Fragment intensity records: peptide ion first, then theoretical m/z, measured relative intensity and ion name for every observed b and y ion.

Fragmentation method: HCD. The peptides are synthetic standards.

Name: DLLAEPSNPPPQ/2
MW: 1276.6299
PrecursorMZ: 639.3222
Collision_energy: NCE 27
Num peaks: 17
147.076 224 y(1)
229.118 277 b(2)
244.129 225 y(2)
341.182 247 y(3)
342.202 330 b(3)
413.239 220 b(4)
438.235 999 y(4)
542.282 209 b(5)
552.278 44 y(5)
736.362 526 y(7)
840.410 70 b(8)
865.405 82 y(8)
936.442 38 y(9)
937.463 42 b(9)
1034.515 27 b(10)
1049.526 14 y(10)
1131.568 39 b(11)

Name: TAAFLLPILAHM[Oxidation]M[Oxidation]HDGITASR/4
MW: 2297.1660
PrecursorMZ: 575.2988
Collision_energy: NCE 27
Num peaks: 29
173.092 519 b(2)
175.119 11 y(1)
244.129 221 b(3)
391.198 48 b(4)
434.236 26 y(4)
491.231 22 y(13)+++
504.282 27 b(5)
528.926 8 y(14)+++
547.320 20 y(5)
561.276 744 y(15)+++
574.845 63 b(11)++
598.971 323 y(16)+++
604.341 58 y(6)
617.366 19 b(6)
636.666 108 y(17)+++
644.282 69 y(11)++
679.801 99 y(12)++
685.689 78 y(18)+++
709.368 105 y(19)+++
714.419 11 b(7)
719.368 22 y(7)
733.047 10 y(20)+++
736.343 126 y(13)++
792.885 59 y(14)++
841.411 999 y(15)++
856.427 10 y(8)
897.953 110 y(16)++
954.495 62 y(17)++
1358.594 9 y(12)

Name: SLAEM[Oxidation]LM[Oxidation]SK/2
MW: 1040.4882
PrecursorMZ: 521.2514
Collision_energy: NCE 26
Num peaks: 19
147.113 24 y(1)
201.123 469 b(2)
234.145 54 y(2)
272.160 108 b(3)
321.153 12 y(5)++
381.180 65 y(3)
385.675 25 y(6)++
401.203 25 b(4)
421.193 291 y(7)++
477.735 75 y(8)++
494.264 82 y(4)
548.238 11 b(5)
641.300 193 y(5)
661.323 10 b(6)
770.342 276 y(6)
808.358 9 b(7)
841.379 999 y(7)
895.390 3 b(8)
954.463 2 y(8)

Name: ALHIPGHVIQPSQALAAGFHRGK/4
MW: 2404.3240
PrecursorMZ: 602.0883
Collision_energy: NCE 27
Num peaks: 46
147.113 47 y(1)
185.128 45 b(2)
204.134 16 y(2)
249.151 21 y(4)++
322.187 310 b(3)
343.198 28 y(10)+++
351.196 53 y(6)++
360.235 23 y(3)
363.706 342 b(7)++
386.714 75 y(7)++
413.240 385 b(8)++
422.233 83 y(8)++
435.271 168 b(4)
447.246 84 y(13)+++
469.782 205 b(9)++
483.937 132 b(14)+++
497.294 69 y(4)
514.293 42 y(10)++
521.632 27 b(15)+++
533.811 344 b(10)++
545.311 75 b(16)+++
578.323 88 y(11)++
589.346 33 b(6)
606.336 82 y(17)+++
625.343 49 y(18)+++
625.854 30 b(12)++
644.363 38 y(5)
657.694 430 y(19)+++
670.365 999 y(13)++
689.883 182 b(13)++
695.389 320 y(20)+++
701.384 191 y(6)
725.402 440 b(14)++
726.405 353 b(7)
734.394 232 y(14)++
741.075 101 y(21)+++
772.421 175 y(7)
781.944 74 b(15)++
790.936 446 y(15)++
817.462 60 b(16)++
825.473 37 b(8)
840.471 110 y(16)++
843.458 166 y(8)
956.542 36 y(9)
986.037 83 y(19)++
1066.616 50 b(10)

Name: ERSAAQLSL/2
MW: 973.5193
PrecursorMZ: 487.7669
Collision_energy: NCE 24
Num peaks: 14
132.102 344 y(1)
219.134 793 y(2)
286.151 14 b(2)
322.162 240 b(6)++
332.218 87 y(3)
378.704 351 b(7)++
422.220 403 b(8)++
444.220 21 b(4)
460.277 18 y(4)
515.257 117 b(5)
643.316 836 b(6)
756.400 999 b(7)
843.432 292 b(8)
845.484 5 y(8)

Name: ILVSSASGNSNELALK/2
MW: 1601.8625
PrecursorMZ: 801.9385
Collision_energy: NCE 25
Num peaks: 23
147.113 323 y(1)
227.175 44 b(2)
260.197 439 y(2)
326.244 43 b(3)
331.234 480 y(3)
444.318 219 y(4)
516.770 36 y(10)++
571.345 94 b(6)
573.361 85 y(5)
658.377 66 b(7)
687.404 110 y(6)
715.398 18 b(8)
774.436 258 y(7)
829.441 36 b(9)
888.479 271 y(8)
916.473 34 b(10)
945.500 999 y(9)
1030.516 15 b(11)
1032.532 899 y(10)
1159.559 98 b(12)
1272.643 83 b(13)
1343.680 62 b(14)
1456.764 40 b(15)

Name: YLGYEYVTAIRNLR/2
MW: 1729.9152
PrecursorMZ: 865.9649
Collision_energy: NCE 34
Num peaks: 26
175.119 999 y(1)
277.155 629 b(2)
288.203 149 y(2)
334.176 802 b(3)
402.246 217 y(3)
422.262 100 y(7)++
471.796 92 y(8)++
553.327 738 y(9)++
558.347 72 y(4)
617.849 119 y(10)++
626.282 183 b(5)
671.431 64 y(5)
699.380 204 y(11)++
727.891 634 y(12)++
742.468 71 y(6)
784.433 504 y(13)++
789.345 74 b(6)
843.516 247 y(7)
888.414 49 b(7)
942.584 123 y(8)
1105.648 168 y(9)
1234.690 140 y(10)
1329.684 58 b(11)
1443.727 61 b(12)
1454.775 181 y(12)
1556.811 107 b(13)